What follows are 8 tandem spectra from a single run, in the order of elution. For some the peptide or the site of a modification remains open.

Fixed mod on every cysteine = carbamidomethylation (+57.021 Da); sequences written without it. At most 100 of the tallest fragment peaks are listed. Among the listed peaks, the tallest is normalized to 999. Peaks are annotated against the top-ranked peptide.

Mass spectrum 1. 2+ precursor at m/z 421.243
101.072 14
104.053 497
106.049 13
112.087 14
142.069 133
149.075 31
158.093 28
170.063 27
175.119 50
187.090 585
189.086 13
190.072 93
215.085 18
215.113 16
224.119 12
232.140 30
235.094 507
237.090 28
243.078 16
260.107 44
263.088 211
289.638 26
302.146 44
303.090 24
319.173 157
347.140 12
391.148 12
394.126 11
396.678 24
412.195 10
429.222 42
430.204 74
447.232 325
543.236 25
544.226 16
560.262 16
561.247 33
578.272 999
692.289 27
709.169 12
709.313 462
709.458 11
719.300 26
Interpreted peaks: y1 +R = 175.119, y2 +G = 232.140, y1-NH3 = 158.093, y2-NH3 = 215.113, imm. R-NH3 = 112.087
ID: WGPRLGR
Probability correct: 90%
Probably mixed in: MMMQSGR (2+, m/z 420.68): b2 = 263.088, y3 = 319.173, b3 = 394.126, y4 = 447.232, y5 = 578.272, y6 = 709.313

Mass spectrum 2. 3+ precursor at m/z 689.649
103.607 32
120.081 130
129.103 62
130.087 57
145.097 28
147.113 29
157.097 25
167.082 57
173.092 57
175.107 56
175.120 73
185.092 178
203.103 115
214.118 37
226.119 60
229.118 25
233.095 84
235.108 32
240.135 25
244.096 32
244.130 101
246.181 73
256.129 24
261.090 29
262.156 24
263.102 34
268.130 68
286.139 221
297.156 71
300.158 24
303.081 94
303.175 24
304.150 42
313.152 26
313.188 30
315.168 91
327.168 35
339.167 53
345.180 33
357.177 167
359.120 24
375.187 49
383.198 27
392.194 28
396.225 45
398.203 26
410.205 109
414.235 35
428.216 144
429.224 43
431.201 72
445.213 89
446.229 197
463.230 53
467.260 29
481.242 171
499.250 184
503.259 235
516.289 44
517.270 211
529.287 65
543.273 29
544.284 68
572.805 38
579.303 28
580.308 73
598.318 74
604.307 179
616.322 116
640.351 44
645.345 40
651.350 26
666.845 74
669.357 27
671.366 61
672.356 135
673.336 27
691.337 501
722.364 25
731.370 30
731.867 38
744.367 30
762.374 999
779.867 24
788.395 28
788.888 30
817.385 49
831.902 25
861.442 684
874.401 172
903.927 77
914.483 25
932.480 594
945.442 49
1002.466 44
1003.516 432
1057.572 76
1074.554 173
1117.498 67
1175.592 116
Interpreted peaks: y1 +R = 175.120, y5 = 517.270, y8 +SEK = 861.442, y10 +PV = 1057.572, y10^2+ = 529.287, y11^2+ +S = 572.805, y12^2+ +S = 616.322, y13^2+ +T = 666.845, y14^2+ +E = 731.370, y15^2+ +N = 788.395, y16^2+ +S = 831.902, y18^2+ +SG = 903.927, b2 +EM = 261.090, y14-H2O^2+ = 722.364, y15-NH3^2+ = 779.867, a2 = 233.095, y14^2+ isotope = 731.867
ID: EMSGSNETSSPVSEKPSASR
Probability correct: 99%
Probably mixed in: TTTAAAVASTGPSSR (2+, m/z 689.35): b2 = 203.103, b3 = 304.150, b4 = 375.187, b5 = 446.229, y5 = 503.259, y6 = 604.307, y7 = 691.337, y8 = 762.374, y10 = 932.480, y11 = 1003.516, y12 = 1074.554

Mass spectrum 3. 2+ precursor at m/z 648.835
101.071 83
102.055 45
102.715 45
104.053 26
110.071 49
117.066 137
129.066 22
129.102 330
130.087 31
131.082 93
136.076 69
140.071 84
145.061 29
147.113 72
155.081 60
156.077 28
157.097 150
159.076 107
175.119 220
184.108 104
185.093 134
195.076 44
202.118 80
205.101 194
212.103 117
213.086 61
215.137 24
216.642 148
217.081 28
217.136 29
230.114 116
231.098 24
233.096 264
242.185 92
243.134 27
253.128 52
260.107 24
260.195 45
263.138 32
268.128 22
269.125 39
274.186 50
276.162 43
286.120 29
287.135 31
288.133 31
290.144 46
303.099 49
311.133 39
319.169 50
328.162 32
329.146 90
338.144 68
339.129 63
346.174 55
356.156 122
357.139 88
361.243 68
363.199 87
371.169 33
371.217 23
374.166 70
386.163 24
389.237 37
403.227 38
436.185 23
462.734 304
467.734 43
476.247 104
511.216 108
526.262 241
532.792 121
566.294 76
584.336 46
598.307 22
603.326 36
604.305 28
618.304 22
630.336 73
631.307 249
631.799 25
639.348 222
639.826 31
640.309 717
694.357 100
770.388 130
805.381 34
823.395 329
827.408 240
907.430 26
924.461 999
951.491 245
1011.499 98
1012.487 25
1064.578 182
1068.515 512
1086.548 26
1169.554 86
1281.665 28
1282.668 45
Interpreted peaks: y1 +R = 175.119, y2 +D = 290.144, y3 +I = 403.227, y4 +Y = 566.294, y5 +Q = 694.357, y6 +E = 823.395, y7 +K = 951.491, y7^2+ = 476.247, y8 +L = 1064.578, y8^2+ = 532.792, y9^2+ +M = 598.307, b2 +TM = 233.096, b3 +L = 346.174, b5 +KE = 603.326, y6-H2O = 805.381, y7-NH3^2+ = 467.734, a2 = 205.101, parent-H2O^2+ = 639.826, parent-NH3^2+ = 640.309, imm. Q = 101.071, imm. E = 102.055, imm. M = 104.053, imm. Y = 136.076
ID: TMLKEQYIDR
Probability correct: 99%
Probably mixed in: QTGSPGMIYSTR (2+, m/z 649.31): b2 = 230.114, b3 = 287.135, y3 = 363.199, b4 = 374.166, y4 = 526.262, y5 = 639.348, y6 = 770.388, y7 = 827.408, y8 = 924.461, y9 = 1011.499, y10 = 1068.515

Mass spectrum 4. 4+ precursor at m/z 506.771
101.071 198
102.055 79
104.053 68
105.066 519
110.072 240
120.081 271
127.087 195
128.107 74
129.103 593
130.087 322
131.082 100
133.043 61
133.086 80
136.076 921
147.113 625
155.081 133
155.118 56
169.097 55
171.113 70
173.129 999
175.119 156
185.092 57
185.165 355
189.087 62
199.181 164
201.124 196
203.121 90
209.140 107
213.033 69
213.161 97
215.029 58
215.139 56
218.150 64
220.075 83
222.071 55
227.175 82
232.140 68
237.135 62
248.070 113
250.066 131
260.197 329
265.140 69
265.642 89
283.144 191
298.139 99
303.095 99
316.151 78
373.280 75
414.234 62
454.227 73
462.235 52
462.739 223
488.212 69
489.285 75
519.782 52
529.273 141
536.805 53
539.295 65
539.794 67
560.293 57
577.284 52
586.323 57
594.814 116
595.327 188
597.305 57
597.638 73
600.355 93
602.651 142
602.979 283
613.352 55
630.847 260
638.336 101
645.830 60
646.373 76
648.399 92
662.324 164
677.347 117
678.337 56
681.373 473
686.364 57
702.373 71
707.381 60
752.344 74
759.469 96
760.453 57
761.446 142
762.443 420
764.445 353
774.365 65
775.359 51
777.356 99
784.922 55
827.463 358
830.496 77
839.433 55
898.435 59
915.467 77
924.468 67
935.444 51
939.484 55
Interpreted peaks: y1 +K = 147.113, y2 +I = 260.197, y5 +KEE = 646.373, y6 +L = 759.469, y7 +A = 830.496, y9^2+ +NQ = 536.805, b2 +TV = 201.124, b16^2+ = 939.484, y1-H2O = 129.103, y1-NH3 = 130.087, y12-NH3^2+ = 707.381, y14-H2O^2+ = 839.433, b8-NH3 = 935.444, a2 = 173.129, imm. Q = 101.071, imm. E = 102.055, imm. M = 104.053, imm. H = 110.072
ID: TVQQHQMVNQALKEEIK
Probability correct: 90%

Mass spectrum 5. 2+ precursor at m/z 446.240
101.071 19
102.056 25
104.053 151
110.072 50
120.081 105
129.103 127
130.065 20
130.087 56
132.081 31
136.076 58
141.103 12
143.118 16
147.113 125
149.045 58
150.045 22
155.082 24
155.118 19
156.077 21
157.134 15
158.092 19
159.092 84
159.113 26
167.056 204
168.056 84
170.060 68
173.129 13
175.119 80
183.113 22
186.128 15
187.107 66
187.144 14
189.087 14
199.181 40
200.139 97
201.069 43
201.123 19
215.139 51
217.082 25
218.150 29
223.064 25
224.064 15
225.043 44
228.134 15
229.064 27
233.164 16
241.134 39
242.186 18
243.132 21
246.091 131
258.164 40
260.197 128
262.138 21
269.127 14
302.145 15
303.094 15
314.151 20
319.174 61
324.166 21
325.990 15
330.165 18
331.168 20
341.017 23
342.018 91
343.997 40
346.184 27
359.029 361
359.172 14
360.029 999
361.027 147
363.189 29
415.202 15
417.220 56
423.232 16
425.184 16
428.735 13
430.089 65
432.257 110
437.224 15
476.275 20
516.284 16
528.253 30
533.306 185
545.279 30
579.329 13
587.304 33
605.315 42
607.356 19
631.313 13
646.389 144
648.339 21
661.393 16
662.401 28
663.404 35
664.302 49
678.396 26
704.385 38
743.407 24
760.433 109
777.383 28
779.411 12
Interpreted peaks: y1 +R = 175.119, y3 +GS = 319.174, y4 +L = 432.257, y5 +T = 533.306, y6 +L = 646.389, y7 +N = 760.433, b2 +MN = 246.091, b3 +L = 359.172, y1-NH3 = 158.092, y3-NH3 = 302.145, y5-NH3 = 516.284, y7-NH3 = 743.407, b2-NH3 = 229.064, imm. M = 104.053
ID: MNLTLGSR
Probability correct: 99%
Probably mixed in: VSHVLAALQAGNR (3+, m/z 445.92): b2 = 187.107, b3 = 324.166, y3 = 346.184, y4 = 417.220, b4 = 423.232, y5 = 545.279, b6 = 607.356, b7 = 678.396

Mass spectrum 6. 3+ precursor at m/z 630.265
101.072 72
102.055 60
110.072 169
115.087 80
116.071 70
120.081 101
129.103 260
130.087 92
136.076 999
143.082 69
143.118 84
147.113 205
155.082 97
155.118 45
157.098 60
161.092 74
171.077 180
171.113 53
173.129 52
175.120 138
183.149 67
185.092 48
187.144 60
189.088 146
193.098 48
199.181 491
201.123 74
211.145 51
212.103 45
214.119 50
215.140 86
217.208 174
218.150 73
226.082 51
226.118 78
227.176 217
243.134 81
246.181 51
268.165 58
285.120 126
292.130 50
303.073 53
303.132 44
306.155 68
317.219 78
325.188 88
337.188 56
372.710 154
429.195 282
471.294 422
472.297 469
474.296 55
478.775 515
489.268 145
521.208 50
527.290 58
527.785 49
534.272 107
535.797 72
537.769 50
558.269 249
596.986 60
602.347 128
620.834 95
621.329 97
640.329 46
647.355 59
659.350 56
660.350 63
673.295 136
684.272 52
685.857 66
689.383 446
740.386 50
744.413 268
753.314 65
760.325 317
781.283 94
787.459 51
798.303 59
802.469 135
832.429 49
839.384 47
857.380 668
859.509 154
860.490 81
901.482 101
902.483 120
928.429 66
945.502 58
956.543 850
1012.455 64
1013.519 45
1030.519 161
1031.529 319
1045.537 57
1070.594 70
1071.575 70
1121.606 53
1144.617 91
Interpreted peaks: y1 +R = 175.120, y4 +GYY = 558.269, y5 +D = 673.295, y6 +S = 760.325, y7 +P = 857.380, y7^2+ = 429.195, y8 +A = 928.429, b2 +YQ = 292.130, b4 +DN = 521.208, b5 +Y = 684.272, b7 +GG = 798.303, y7-H2O = 839.384, b7-NH3 = 781.283, imm. Q = 101.072, imm. Y = 136.076
ID: YQDNYGGYAPSDGYYR
Probability correct: 99%

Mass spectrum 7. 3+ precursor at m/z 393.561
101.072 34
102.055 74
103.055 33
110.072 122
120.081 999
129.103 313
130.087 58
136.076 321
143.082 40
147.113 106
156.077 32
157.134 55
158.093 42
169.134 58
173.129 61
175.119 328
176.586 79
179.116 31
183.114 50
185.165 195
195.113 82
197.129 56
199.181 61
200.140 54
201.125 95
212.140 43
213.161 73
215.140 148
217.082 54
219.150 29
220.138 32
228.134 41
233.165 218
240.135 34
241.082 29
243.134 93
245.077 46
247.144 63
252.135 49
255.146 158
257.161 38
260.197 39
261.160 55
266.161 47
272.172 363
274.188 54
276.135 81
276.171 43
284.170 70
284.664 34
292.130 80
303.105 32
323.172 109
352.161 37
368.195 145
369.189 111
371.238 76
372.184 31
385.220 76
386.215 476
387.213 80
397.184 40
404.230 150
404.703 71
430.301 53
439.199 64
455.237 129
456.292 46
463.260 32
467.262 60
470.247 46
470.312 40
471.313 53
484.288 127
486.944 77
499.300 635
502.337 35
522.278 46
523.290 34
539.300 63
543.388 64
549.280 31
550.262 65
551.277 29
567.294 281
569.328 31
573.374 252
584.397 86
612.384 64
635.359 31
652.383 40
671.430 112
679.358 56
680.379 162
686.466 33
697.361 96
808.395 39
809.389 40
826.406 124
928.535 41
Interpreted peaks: y1 +R = 175.119, y2 +P = 272.172, y3 +N = 386.215, y4 +L = 499.300, y5 +L = 612.384, b2 +KF = 276.171, b3 +Q = 404.230, b4 +Y = 567.294, b5 +L = 680.379, y1-NH3 = 158.093, y2-NH3 = 255.146, y3-NH3 = 369.189, b4-H2O = 549.280, b4-NH3 = 550.262, a4 = 539.300, a5 = 652.383, int(LN-CO) = 200.140, int(LN) = 228.134, int(FQ) = 276.135, int(QY) = 292.130, int(FQY) = 439.199, imm. Q = 101.072, imm. F = 120.081, imm. Y = 136.076
ID: KFQYLLNPR
Probability correct: 50%
Next best: KFQYILNPR 50%

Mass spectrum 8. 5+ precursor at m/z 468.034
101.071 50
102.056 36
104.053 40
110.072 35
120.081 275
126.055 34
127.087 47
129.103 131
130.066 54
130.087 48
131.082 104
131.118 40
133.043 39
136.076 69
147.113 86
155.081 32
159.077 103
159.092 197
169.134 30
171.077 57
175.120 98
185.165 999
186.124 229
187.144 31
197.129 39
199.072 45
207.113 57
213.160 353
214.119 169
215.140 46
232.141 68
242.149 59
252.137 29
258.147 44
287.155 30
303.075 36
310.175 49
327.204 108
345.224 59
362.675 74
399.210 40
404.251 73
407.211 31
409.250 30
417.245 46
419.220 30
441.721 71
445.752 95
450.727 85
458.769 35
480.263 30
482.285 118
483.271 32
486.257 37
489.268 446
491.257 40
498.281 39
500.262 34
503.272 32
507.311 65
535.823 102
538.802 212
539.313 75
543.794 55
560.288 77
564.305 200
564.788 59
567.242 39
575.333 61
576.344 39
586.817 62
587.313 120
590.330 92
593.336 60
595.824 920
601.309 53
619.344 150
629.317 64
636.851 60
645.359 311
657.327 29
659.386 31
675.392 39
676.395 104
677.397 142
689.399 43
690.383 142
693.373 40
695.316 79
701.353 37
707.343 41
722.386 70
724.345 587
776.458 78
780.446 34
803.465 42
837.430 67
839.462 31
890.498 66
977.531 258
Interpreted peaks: y1 +K = 147.113, y4^2+ +PMQ = 252.137, y5 +G = 560.288, b5 = 657.327, b7^2+ +VG = 407.211, b8^2+ +S = 450.727, b9^2+ +V = 500.262, y1-H2O = 129.103, y1-NH3 = 130.087, y2-NH3 = 258.147, b8-H2O^2+ = 441.721, b9-H2O^2+ = 491.257, imm. Q = 101.071, imm. E = 102.056, imm. M = 104.053, imm. H = 110.072, imm. F = 120.081, imm. W = 159.092
ID: HRPHEVGSVQWAGSTFGPMQK
Probability correct: 90%
Probably mixed in: IVNVSSLAHHLGR (3+, m/z 468.27): y1 = 175.120, b2 = 213.160, y2 = 232.141, b3 = 327.204, y3 = 345.224, y4 = 482.285, y5 = 619.344, y6 = 690.383, y7 = 803.465, y8 = 890.498, y9 = 977.531

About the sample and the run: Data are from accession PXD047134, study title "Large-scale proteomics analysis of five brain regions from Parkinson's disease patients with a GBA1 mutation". Sample organism: Homo sapiens. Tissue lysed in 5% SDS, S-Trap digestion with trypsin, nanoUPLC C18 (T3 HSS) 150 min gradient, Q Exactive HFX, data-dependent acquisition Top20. Sample details: material: brain tissue; clinical group: idiopathic Parkinson's disease. Peptides were produced with trypsin as the protease. Fragmentation used: HCD.